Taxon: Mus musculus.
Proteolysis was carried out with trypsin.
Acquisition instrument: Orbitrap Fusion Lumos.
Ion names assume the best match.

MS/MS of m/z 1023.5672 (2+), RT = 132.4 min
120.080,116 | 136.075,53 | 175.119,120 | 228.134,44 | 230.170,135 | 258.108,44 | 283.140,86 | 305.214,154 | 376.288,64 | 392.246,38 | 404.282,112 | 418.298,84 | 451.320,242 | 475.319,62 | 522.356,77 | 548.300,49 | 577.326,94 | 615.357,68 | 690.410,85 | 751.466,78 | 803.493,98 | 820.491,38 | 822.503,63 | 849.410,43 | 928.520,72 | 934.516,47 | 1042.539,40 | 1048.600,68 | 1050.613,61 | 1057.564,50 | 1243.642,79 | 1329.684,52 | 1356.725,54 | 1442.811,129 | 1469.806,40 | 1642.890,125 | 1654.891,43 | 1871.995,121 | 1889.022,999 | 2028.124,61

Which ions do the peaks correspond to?
175.119 y(1), 615.357 y(5), 928.520 y(8), 1057.564 y(9), 1243.642 y(10), 1356.725 y(11), 1469.806 y(12), 1654.891 y(14), 392.246 b(1), 577.326 b(3), 690.410 b(4), 803.493 b(5), 305.214 cleaved tag

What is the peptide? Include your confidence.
{"[+304.2071]-SGQLLWEALENLVNR": 0.99}

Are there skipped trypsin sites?
The peptide contains none.

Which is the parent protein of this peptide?
Inverted formin-2 (Inf2, Q0GNC1), residues 307 to 321.

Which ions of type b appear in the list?
b1, b3, b4 and b5.

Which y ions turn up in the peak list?
y1, y5, y8, y9, y10, y11, y12 and y14.